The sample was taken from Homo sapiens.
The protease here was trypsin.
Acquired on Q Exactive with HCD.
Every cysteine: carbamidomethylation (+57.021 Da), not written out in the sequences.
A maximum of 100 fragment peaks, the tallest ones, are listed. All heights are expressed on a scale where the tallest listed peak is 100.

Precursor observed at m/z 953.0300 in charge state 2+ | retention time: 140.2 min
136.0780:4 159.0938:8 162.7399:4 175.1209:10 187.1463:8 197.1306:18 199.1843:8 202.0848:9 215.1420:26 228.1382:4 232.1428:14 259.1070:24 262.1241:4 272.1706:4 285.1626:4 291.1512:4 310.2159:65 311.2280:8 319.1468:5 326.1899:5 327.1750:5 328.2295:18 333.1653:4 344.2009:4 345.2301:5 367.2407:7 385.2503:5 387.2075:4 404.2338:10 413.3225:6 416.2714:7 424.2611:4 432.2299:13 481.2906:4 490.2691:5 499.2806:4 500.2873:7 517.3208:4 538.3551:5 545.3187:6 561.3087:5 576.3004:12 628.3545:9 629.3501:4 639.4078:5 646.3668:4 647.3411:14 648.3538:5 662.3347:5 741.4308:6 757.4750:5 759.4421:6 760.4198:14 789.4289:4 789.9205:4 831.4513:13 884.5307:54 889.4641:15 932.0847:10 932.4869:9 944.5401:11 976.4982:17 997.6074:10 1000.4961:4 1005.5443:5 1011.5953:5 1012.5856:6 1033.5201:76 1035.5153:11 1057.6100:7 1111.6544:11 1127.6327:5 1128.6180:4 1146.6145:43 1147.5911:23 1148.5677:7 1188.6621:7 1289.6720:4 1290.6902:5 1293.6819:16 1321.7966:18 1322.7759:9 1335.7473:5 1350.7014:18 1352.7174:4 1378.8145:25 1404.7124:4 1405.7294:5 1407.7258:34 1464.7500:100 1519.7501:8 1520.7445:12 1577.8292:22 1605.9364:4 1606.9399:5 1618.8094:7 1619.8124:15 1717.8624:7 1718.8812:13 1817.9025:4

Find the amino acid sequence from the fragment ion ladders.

Charge 2+ and m/z 953.0300 put the neutral mass of the precursor at 1904.045 Da.

Starting from water plus a proton (19.018), the y series reads from the C-terminus:
y1 175.1209: +156.1031 = R
y2 232.1428: +57.0219 = G
y3 345.2301: +113.0873 = L/I
y4 416.2714: +71.0413 = A
y5 576.3004: +160.0290 = C(+57.02)
y6 647.3411: +71.0407 = A
y7 760.4198: +113.0787 = L/I
y8 889.4641: +129.0443 = E
y9 976.4982: +87.0341 = S
y10 1033.5201: +57.0219 = G
y11 1146.6145: +113.0944 = L/I
y12 1293.6819: +147.0674 = F
y13 1350.7014: +57.0195 = G
y14 1407.7258: +57.0244 = G
y15 1464.7500: +57.0242 = G
y16 1577.8292: +113.0792 = L/I
Last y -> MH+ (whole peptide): 327.22 = residues left unassigned

With a proton (1.007) as the starting point, the b ladder from the N-terminus reads:
b2 215.1420: +214.1347 = a gap (could be L/I + T, in either order)
b3 328.2295: +113.0875 = L/I
b? 759.4421: +431.2126 = residues left unassigned

That gives [gap 214.1347]LLGGGFLGSELACALGR; these steps do not settle the rest. L is written for L/I.

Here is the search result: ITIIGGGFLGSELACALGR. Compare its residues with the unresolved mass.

214.1347 = IT (calculated 214.132)
The peptide's calculated mass is 1904.019 Da.

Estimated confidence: near certain
Assignments: 175.1209 = y1, 187.1463 = a2, 197.1306 = b2-H2O, 215.1420 = b2, 228.1382 = int. IGG, 232.1428 = y2, 262.1241 = int. GGF, 310.2159 = b3-H2O, 319.1468 = int. GGGF, 328.2295 = b3, 345.2301 = y3, 385.2503 = int. TIIG, 416.2714 = y4, 576.3004 = y5, 647.3411 = y6, 741.4308 = b8-H2O, 759.4421 = b8, 760.4198 = y7, 789.4289 = y16^2, 889.4641 = y8, 976.4982 = y9, 1033.5201 = y10, 1127.6327 = b12-H2O, 1128.6180 = y11-H2O, 1146.6145 = y11, 1293.6819 = y12, 1350.7014 = y13, 1407.7258 = y14, 1464.7500 = y15, 1577.8292 = y16